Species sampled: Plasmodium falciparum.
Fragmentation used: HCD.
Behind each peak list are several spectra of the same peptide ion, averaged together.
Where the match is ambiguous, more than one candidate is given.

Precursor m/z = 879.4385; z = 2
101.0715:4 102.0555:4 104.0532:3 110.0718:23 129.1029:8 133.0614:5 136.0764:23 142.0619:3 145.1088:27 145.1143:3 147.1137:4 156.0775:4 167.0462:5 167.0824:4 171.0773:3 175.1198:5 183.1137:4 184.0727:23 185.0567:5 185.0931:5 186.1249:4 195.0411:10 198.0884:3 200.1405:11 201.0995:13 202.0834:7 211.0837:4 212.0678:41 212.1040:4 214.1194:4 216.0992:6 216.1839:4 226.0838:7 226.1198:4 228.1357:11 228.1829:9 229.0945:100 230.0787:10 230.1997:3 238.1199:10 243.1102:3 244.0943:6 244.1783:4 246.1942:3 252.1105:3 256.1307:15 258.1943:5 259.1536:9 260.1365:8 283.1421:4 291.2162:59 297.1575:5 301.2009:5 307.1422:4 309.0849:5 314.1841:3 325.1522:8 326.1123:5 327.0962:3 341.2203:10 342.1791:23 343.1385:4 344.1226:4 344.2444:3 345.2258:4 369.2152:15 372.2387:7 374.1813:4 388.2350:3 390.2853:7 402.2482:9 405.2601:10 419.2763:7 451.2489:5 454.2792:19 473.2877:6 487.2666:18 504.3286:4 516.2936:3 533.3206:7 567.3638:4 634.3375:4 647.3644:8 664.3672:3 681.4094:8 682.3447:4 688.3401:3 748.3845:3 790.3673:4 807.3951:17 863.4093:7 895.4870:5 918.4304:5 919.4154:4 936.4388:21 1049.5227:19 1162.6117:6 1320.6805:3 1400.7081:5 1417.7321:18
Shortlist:
1) [iTRAQ4plex]-VGADFNDYNNNVK[iTRAQ4plex], probability 0.99
Modifications: an iTRAQ 4-plex tag on the N-terminus and an iTRAQ 4-plex tag on K13
Calculated monoisotopic mass: 1756.8624 Da
Labelled peaks:
291.2162 → y1
390.2853 → y2
504.3286 → y3
895.4870 → y6
244.1783 → b1
301.2009 → b2
372.2387 → b3
487.2666 → b4
634.3375 → b5
748.3845 → b6
863.4093 → b7
216.1839 → a1
344.2444 → a3
136.0764 → imm. Y
145.1088 → cleaved tag